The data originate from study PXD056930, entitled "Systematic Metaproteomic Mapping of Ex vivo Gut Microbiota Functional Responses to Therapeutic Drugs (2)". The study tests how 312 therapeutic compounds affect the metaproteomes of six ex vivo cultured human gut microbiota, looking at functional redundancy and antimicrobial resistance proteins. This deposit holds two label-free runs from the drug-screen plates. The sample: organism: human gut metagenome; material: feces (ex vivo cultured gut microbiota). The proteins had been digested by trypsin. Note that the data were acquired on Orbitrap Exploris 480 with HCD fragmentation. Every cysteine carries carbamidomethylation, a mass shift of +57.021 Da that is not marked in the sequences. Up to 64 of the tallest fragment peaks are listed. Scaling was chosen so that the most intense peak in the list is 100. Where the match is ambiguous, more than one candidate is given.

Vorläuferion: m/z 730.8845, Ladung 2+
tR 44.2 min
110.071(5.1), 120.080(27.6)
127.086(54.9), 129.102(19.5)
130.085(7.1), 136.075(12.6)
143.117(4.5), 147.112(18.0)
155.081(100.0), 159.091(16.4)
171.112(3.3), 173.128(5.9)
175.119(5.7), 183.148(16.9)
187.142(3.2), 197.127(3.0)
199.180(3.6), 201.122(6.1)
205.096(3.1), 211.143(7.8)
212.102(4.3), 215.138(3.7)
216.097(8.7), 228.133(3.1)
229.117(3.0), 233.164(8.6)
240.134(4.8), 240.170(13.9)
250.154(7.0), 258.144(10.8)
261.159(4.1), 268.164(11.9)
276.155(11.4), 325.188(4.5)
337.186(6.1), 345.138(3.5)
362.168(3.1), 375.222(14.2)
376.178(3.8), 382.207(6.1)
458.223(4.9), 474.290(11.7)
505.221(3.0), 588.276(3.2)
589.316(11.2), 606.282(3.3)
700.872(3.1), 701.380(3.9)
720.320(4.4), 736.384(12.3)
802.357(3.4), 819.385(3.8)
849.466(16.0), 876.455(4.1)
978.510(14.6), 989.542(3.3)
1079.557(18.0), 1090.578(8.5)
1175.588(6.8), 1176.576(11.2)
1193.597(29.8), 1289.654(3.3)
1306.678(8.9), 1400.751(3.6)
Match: GPINTELFDVVEK
Reliability: 99%
Alternatives: none
Modifications: none
Formula: C66H105N15O22
Intensity explained: 77%
Bond coverage: 11 of 12
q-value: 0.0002
Observed mass: 1459.754 Da
Order taken from the database: G1-P2
Explained peaks:
110.071(5.1) "n/a", 120.080(27.6) "immonium F"
127.086(54.9) "a2", 129.102(19.5) "y1-H2O"
130.085(7.1) "y1-NH3", 136.075(12.6) "n/a"
143.117(4.5) "n/a", 147.112(18.0) "y1"
155.081(100.0) "b2", 159.091(16.4) "n/a"
171.112(3.3) "n/a", 173.128(5.9) "n/a"
175.119(5.7) "n/a", 183.148(16.9) "internal PI-CO"
187.142(3.2) "n/a", 197.127(3.0) "n/a"
199.180(3.6) "n/a", 201.122(6.1) "internal VE-CO"
205.096(3.1) "n/a", 211.143(7.8) "internal PI"
212.102(4.3) "n/a", 215.138(3.7) "n/a"
216.097(8.7) "internal NT", 228.133(3.1) "internal IN"
229.117(3.0) "internal VE", 233.164(8.6) "n/a"
240.134(4.8) "n/a", 240.170(13.9) "a3"
250.154(7.0) "b3-H2O", 258.144(10.8) "y2-H2O"
261.159(4.1) "n/a", 268.164(11.9) "b3"
276.155(11.4) "y2", 325.188(4.5) "internal PIN"
337.186(6.1) "n/a", 345.138(3.5) "internal NTE"
362.168(3.1) "internal FDV", 375.222(14.2) "y3"
376.178(3.8) "n/a", 382.207(6.1) "b4"
458.223(4.9) "internal INTE", 474.290(11.7) "y4"
505.221(3.0) "n/a", 588.276(3.2) "n/a"
589.316(11.2) "y5", 606.282(3.3) "n/a"
700.872(3.1) "n/a", 701.380(3.9) "n/a"
720.320(4.4) "n/a", 736.384(12.3) "y6"
802.357(3.4) "n/a", 819.385(3.8) "n/a"
849.466(16.0) "y7", 876.455(4.1) "n/a"
978.510(14.6) "y8", 989.542(3.3) "n/a"
1079.557(18.0) "y9", 1090.578(8.5) "n/a"
1175.588(6.8) "y10-H2O", 1176.576(11.2) "y10-NH3"
1193.597(29.8) "y10", 1289.654(3.3) "y11-NH3"
1306.678(8.9) "y11", 1400.751(3.6) "n/a"
Another precursor seems to contribute: LFWEESPNVTLEARPEFK, 3+, precursor 731.38. Ions: 261.159 b2, 876.455 y7, 989.542 y8, 1090.578 y9, 1400.751 y12